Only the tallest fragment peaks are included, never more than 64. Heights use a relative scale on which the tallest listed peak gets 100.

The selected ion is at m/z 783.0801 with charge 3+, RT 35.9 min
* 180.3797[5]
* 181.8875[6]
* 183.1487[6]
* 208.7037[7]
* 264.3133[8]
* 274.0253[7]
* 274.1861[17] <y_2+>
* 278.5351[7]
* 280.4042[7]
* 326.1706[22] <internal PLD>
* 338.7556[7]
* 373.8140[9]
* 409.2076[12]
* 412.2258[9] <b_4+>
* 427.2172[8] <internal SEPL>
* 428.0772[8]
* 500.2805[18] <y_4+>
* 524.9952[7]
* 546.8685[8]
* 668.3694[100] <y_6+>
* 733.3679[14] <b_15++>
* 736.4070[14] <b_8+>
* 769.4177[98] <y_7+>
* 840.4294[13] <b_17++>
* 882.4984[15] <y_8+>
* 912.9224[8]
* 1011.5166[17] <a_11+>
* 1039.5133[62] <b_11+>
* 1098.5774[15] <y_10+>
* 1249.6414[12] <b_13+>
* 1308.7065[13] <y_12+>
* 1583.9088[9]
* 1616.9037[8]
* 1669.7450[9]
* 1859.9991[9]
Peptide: ASRPAGPVSSEPLDTITPAPEVR (probable, 90%)
Modified residues: none
Calculated mass: 2346.2179 Da
Precursor mass error: +0.2 ppm
Cleavages seen: 9 of 22
Neutral mass: 2346.218 Da
Residues the ladder does not order: A1-P4, A5-V8, S9-E11, P12-L13, D14-T15, P18-A19, P20-E21, V22-R23

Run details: The material is from Mycolicibacterium smegmatis. The sample: material: cells; genotype: wild type (untagged); time: stationary phase (24 h); medium: Middlebrook 7H9 with 0.2% glycerol and 0.05% Tween 80; extract: anti-FLAG immunoprecipitation eluate. Proteins were cut into peptides with trypsin. Fragmentation was carried out by HCD, with Orbitrap Fusion Lumos as the instrument.